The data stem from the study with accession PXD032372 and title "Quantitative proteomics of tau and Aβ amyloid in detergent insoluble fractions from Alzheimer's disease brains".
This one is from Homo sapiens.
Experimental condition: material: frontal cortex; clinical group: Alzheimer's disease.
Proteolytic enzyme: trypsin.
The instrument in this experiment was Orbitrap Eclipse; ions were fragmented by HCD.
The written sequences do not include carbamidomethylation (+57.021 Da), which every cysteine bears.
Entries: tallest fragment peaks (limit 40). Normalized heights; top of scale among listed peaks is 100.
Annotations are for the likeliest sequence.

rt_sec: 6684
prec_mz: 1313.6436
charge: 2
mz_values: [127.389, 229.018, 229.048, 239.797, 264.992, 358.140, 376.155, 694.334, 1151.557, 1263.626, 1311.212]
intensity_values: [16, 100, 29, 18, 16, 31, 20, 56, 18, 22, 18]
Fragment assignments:
b3-H2O 358.140
b3 376.155
y6 694.334
y11 1263.626
Likeliest peptide: EVM(+15.99)FLNELEEILDVIEPSEFSK (0.60) / something unlisted (0.40)
Neutral mass: 2625.273 Da